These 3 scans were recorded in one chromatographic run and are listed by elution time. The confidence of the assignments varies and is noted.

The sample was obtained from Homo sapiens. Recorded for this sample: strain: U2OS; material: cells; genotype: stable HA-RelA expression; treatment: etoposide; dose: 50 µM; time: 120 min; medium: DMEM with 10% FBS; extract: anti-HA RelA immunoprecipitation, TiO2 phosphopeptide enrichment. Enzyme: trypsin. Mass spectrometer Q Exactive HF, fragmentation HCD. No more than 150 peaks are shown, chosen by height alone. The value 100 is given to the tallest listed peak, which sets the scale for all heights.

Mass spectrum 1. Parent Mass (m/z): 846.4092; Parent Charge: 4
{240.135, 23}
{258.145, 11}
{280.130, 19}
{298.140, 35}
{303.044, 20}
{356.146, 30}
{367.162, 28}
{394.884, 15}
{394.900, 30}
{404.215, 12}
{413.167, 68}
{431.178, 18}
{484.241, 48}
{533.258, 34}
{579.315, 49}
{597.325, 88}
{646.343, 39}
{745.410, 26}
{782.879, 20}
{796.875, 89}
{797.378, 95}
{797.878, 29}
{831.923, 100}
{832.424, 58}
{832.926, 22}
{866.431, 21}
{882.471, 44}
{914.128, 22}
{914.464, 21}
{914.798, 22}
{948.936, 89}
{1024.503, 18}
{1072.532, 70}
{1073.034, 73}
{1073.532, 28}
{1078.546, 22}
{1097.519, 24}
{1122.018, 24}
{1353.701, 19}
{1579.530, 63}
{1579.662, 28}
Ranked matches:
- ESVDLPEEKLPISDS[Phospho]PPDTQEIHVIEQEK selected as M+1 [85%]
PTMs: phosphorylation on S15
From protein: Protein ELYS (AHCTF1, Q8WYP5)
Residues: 1499-1527
Measured neutral mass: 3381.608 Da (M+1 peak)
Identified fragments: y(2)-H2O+ at 258.145; b(3)-H2O+ at 298.140; int PEE at 356.146; y(3)+ at 404.215; b(4)-H2O+ at 413.167; b(4)+ at 431.178; int PEEK at 484.241; y(4)+ at 533.258; int PEEKL at 597.325; y(5)+ at 646.343; y(6)+ at 745.410; y(14)++ at 831.923; y(14)++ iso1 at 832.424; y(14)++ iso2 at 832.926; y(15)-H3PO4++ at 866.431; y(7)+ at 882.471; b(17)-NH3++ at 948.936; y(19)-H3PO4++ at 1072.532; y(19)-H3PO4++ iso1 at 1073.034; y(19)-H3PO4++ iso2 at 1073.532; y(11)+ at 1353.701

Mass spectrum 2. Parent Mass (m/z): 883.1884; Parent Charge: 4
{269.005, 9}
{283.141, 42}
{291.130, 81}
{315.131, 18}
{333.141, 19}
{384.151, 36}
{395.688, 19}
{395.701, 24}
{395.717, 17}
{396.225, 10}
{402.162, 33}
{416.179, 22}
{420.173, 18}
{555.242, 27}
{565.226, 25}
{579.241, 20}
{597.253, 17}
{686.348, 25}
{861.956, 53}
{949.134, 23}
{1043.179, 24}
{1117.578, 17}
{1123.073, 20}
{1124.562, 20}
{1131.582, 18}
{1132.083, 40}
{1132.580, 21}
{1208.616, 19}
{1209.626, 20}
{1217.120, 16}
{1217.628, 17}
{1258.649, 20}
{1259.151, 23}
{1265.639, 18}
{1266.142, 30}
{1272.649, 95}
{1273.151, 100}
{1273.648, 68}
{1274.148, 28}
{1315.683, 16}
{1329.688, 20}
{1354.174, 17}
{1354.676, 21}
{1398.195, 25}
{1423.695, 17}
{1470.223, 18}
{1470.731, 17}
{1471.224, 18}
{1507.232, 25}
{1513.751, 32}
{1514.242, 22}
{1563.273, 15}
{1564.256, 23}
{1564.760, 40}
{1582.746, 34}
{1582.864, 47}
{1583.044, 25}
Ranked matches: unassigned
Measured neutral mass: 3528.724 Da

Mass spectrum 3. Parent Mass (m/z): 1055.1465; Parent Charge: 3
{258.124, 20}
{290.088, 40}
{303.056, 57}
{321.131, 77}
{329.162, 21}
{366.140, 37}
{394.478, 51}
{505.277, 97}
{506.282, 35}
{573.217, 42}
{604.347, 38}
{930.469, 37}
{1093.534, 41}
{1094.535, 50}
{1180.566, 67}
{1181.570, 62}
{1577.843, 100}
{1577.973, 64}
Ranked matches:
- WAAELPFPADSSDPASQLSYS[Phospho]QEVGGPFK selected as M+2 [60%]
Measured neutral mass: 3162.418 Da (M+2 peak)
Identified fragments: b(2)+ at 258.124; b(3)+ at 329.162; y(5)+ at 505.277; y(5)+ iso1 at 506.282; int PADSSD at 573.217; y(6)+ at 604.347; y(9)-H3PO4+ at 930.469; y(10)-H3PO4+ at 1093.534; y(10)-H3PO4+ iso1 at 1094.535; y(11)-H3PO4+ at 1180.566; y(11)-H3PO4+ iso1 at 1181.570